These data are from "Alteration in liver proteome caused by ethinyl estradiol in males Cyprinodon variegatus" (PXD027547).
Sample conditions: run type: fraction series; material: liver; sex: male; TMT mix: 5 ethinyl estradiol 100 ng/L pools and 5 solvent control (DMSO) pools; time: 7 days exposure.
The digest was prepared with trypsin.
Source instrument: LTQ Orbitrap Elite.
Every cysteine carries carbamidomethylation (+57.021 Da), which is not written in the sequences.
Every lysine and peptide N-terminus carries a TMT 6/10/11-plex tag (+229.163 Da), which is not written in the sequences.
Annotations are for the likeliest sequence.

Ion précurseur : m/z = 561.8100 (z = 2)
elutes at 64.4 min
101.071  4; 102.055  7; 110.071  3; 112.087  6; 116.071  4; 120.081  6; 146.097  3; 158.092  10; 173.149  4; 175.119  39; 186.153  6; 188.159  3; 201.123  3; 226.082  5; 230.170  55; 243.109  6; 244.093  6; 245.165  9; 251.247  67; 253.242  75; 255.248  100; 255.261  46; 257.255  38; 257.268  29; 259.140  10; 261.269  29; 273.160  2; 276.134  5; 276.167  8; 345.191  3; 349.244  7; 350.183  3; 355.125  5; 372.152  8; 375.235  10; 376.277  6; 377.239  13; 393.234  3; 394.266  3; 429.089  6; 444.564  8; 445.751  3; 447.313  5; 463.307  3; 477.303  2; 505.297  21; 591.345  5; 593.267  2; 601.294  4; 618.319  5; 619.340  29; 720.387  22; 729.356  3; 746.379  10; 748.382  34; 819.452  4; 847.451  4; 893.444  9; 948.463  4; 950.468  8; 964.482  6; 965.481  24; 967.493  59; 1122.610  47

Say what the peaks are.
- y1, 175.119
- y2, 276.167
- y3, 375.235
- y5, 618.319
- y6, 746.379
- b1, 377.239
- b2, 505.297
- b3, 619.340
- b4, 748.382
- b5, 847.451
- y1-NH3, 158.092
- y2-NH3, 259.140
- y5-NH3, 601.294
- y6-NH3, 729.356
- a1, 349.244
- a2, 477.303
- a3, 591.345
- a4, 720.387
- a5, 819.452
- precursor, 1122.610
- QNE internal, 372.152
- Imm-Q, 101.071
- Imm-E, 102.055
- Imm-R-NH3, 112.087
- Imm-F, 120.081
- tag ion, 230.170

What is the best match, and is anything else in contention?
FQNEVTR 99%

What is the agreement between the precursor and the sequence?
The m/z calculates to 561.8089, so the error is +2.0 ppm.

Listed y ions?
y1, y2, y3, y5 and y6.